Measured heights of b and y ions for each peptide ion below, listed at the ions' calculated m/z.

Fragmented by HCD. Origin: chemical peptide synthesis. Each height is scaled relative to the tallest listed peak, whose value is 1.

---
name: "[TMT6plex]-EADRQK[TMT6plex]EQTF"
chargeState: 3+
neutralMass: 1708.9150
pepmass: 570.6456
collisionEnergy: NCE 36
ms2:
  - {mass: 166.086, intensity: 0.286, annotation: "y(1)"}
  - {mass: 267.134, intensity: 0.186, annotation: "y(2)"}
  - {mass: 351.193, intensity: 0.171, annotation: "b(4)²⁺"}
  - {mass: 359.213, intensity: 0.200, annotation: "b(1)"}
  - {mass: 415.222, intensity: 0.057, annotation: "b(5)²⁺"}
  - {mass: 430.250, intensity: 0.271, annotation: "b(2)"}
  - {mass: 545.277, intensity: 0.886, annotation: "b(3)"}
  - {mass: 583.330, intensity: 1.000, annotation: "y(7)²⁺"}
  - {mass: 640.843, intensity: 0.071, annotation: "y(8)²⁺"}
  - {mass: 658.372, intensity: 0.143, annotation: "b(7)²⁺"}
  - {mass: 676.362, intensity: 0.357, annotation: "y(9)²⁺"}
  - {mass: 701.378, intensity: 0.129, annotation: "b(4)"}
  - {mass: 829.437, intensity: 0.114, annotation: "b(5)"}
  - {mass: 881.493, intensity: 0.129, annotation: "y(5)"}
  - {mass: 1009.552, intensity: 0.186, annotation: "y(6)"}

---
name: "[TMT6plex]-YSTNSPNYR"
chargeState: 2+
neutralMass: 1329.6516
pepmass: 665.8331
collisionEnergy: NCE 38
ms2:
  - {mass: 175.119, intensity: 1.000, annotation: "y(1)"}
  - {mass: 338.182, intensity: 0.300, annotation: "y(2)"}
  - {mass: 393.234, intensity: 0.570, annotation: "b(1)"}
  - {mass: 480.266, intensity: 0.280, annotation: "b(2)"}
  - {mass: 549.278, intensity: 0.320, annotation: "y(4)"}
  - {mass: 581.313, intensity: 0.200, annotation: "b(3)"}
  - {mass: 636.310, intensity: 0.220, annotation: "y(5)"}
  - {mass: 695.356, intensity: 0.530, annotation: "b(4)"}
  - {mass: 750.353, intensity: 0.130, annotation: "y(6)"}
  - {mass: 782.388, intensity: 0.730, annotation: "b(5)"}
  - {mass: 851.401, intensity: 0.150, annotation: "y(7)"}
  - {mass: 879.441, intensity: 0.010, annotation: "b(6)"}
  - {mass: 938.433, intensity: 0.490, annotation: "y(8)"}
  - {mass: 993.484, intensity: 0.280, annotation: "b(7)"}
  - {mass: 1156.547, intensity: 0.130, annotation: "b(8)"}

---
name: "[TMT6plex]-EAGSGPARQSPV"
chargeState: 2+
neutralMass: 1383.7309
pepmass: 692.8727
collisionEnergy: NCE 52
ms2:
  - {mass: 215.139, intensity: 0.920, annotation: "y(2)"}
  - {mass: 302.171, intensity: 0.060, annotation: "y(3)"}
  - {mass: 359.213, intensity: 0.750, annotation: "b(1)"}
  - {mass: 406.225, intensity: 0.010, annotation: "y(8)²⁺"}
  - {mass: 430.250, intensity: 0.310, annotation: "b(2)"}
  - {mass: 478.262, intensity: 0.070, annotation: "b(8)²⁺"}
  - {mass: 487.271, intensity: 0.350, annotation: "b(3)"}
  - {mass: 574.303, intensity: 0.430, annotation: "b(4)"}
  - {mass: 586.331, intensity: 0.050, annotation: "y(5)"}
  - {mass: 631.325, intensity: 1.000, annotation: "b(5)"}
  - {mass: 728.378, intensity: 0.080, annotation: "b(6)"}
  - {mass: 754.421, intensity: 0.050, annotation: "y(7)"}
  - {mass: 799.415, intensity: 0.110, annotation: "b(7)"}
  - {mass: 811.442, intensity: 0.040, annotation: "y(8)"}
  - {mass: 898.474, intensity: 0.040, annotation: "y(9)"}
  - {mass: 955.516, intensity: 0.030, annotation: "b(8)"}
  - {mass: 1026.533, intensity: 0.070, annotation: "y(11)"}

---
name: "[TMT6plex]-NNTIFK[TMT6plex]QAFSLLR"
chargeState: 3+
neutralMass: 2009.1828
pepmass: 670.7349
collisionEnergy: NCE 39
ms2:
  - {mass: 175.119, intensity: 1.000, annotation: "y(1)"}
  - {mass: 288.203, intensity: 0.060, annotation: "y(2)"}
  - {mass: 344.213, intensity: 0.200, annotation: "b(1)"}
  - {mass: 401.287, intensity: 0.050, annotation: "y(3)"}
  - {mass: 458.256, intensity: 0.140, annotation: "b(2)"}
  - {mass: 488.319, intensity: 0.110, annotation: "y(4)"}
  - {mass: 559.304, intensity: 0.260, annotation: "b(3)"}
  - {mass: 588.861, intensity: 0.290, annotation: "b(6)²⁺"}
  - {mass: 596.374, intensity: 0.080, annotation: "y(8)²⁺"}
  - {mass: 635.388, intensity: 0.110, annotation: "y(5)"}
  - {mass: 652.890, intensity: 0.320, annotation: "b(7)²⁺"}
  - {mass: 669.908, intensity: 0.180, annotation: "y(9)²⁺"}
  - {mass: 672.388, intensity: 0.230, annotation: "b(4)"}
  - {mass: 688.409, intensity: 0.380, annotation: "b(8)²⁺"}
  - {mass: 706.425, intensity: 0.130, annotation: "y(6)"}
  - {mass: 726.450, intensity: 0.100, annotation: "y(10)²⁺"}
  - {mass: 761.943, intensity: 0.230, annotation: "b(9)²⁺"}
  - {mass: 776.974, intensity: 0.090, annotation: "y(11)²⁺"}
  - {mass: 805.459, intensity: 0.440, annotation: "b(10)²⁺"}
  - {mass: 819.456, intensity: 0.070, annotation: "b(5)"}
  - {mass: 833.996, intensity: 0.110, annotation: "y(12)²⁺"}
  - {mass: 834.483, intensity: 0.230, annotation: "y(7)"}
  - {mass: 862.001, intensity: 0.170, annotation: "b(11)²⁺"}
  - {mass: 918.543, intensity: 0.250, annotation: "b(12)²⁺"}
  - {mass: 1191.741, intensity: 0.020, annotation: "y(8)"}
  - {mass: 1338.810, intensity: 0.030, annotation: "y(9)"}

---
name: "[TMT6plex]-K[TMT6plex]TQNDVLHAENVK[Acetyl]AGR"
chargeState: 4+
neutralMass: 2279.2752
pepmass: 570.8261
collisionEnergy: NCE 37
ms2:
  - {mass: 175.119, intensity: 0.040, annotation: "y(1)"}
  - {mass: 232.140, intensity: 0.020, annotation: "y(2)"}
  - {mass: 294.218, intensity: 0.010, annotation: "b(1)²⁺"}
  - {mass: 303.178, intensity: 0.080, annotation: "y(3)"}
  - {mass: 408.771, intensity: 0.040, annotation: "b(3)²⁺"}
  - {mass: 465.610, intensity: 0.150, annotation: "b(8)³⁺"}
  - {mass: 465.792, intensity: 0.040, annotation: "b(4)²⁺"}
  - {mass: 473.283, intensity: 0.160, annotation: "y(4)"}
  - {mass: 489.289, intensity: 0.080, annotation: "b(9)³⁺"}
  - {mass: 512.270, intensity: 0.110, annotation: "y(9)²⁺"}
  - {mass: 523.306, intensity: 1.000, annotation: "b(5)²⁺"}
  - {mass: 532.303, intensity: 0.100, annotation: "b(10)³⁺"}
  - {mass: 568.812, intensity: 0.010, annotation: "y(10)²⁺"}
  - {mass: 570.318, intensity: 0.130, annotation: "b(11)³⁺"}
  - {mass: 572.352, intensity: 0.140, annotation: "y(5)"}
  - {mass: 572.840, intensity: 0.710, annotation: "b(6)²⁺"}
  - {mass: 603.340, intensity: 0.040, annotation: "b(12)³⁺"}
  - {mass: 618.346, intensity: 0.010, annotation: "y(11)²⁺"}
  - {mass: 629.382, intensity: 0.900, annotation: "b(7)²⁺"}
  - {mass: 686.394, intensity: 0.190, annotation: "y(6)"}
  - {mass: 697.911, intensity: 0.040, annotation: "b(8)²⁺"}
  - {mass: 733.430, intensity: 0.010, annotation: "b(9)²⁺"}
  - {mass: 815.437, intensity: 0.190, annotation: "y(7)"}
  - {mass: 854.973, intensity: 0.010, annotation: "b(11)²⁺"}
  - {mass: 886.474, intensity: 0.230, annotation: "y(8)"}
  - {mass: 904.507, intensity: 0.010, annotation: "b(12)²⁺"}
  - {mass: 1023.533, intensity: 0.050, annotation: "y(9)"}
  - {mass: 1045.604, intensity: 0.020, annotation: "b(5)"}
  - {mass: 1144.673, intensity: 0.010, annotation: "b(6)"}
  - {mass: 1257.757, intensity: 0.010, annotation: "b(7)"}

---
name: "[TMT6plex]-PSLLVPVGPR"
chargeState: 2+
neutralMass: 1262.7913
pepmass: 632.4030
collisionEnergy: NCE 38
ms2:
  - {mass: 175.119, intensity: 0.140, annotation: "y(1)"}
  - {mass: 272.172, intensity: 0.080, annotation: "y(2)"}
  - {mass: 327.223, intensity: 0.020, annotation: "b(1)"}
  - {mass: 329.193, intensity: 0.120, annotation: "y(3)"}
  - {mass: 414.255, intensity: 0.260, annotation: "b(2)"}
  - {mass: 428.262, intensity: 0.030, annotation: "y(4)"}
  - {mass: 525.314, intensity: 0.390, annotation: "y(5)"}
  - {mass: 527.339, intensity: 0.390, annotation: "b(3)"}
  - {mass: 624.383, intensity: 0.400, annotation: "y(6)"}
  - {mass: 640.423, intensity: 0.890, annotation: "b(4)"}
  - {mass: 737.467, intensity: 0.220, annotation: "y(7)"}
  - {mass: 739.492, intensity: 1.000, annotation: "b(5)"}
  - {mass: 836.544, intensity: 0.050, annotation: "b(6)"}
  - {mass: 850.551, intensity: 0.120, annotation: "y(8)"}
  - {mass: 935.613, intensity: 0.130, annotation: "b(7)"}
  - {mass: 937.583, intensity: 0.140, annotation: "y(9)"}
  - {mass: 992.634, intensity: 0.050, annotation: "b(8)"}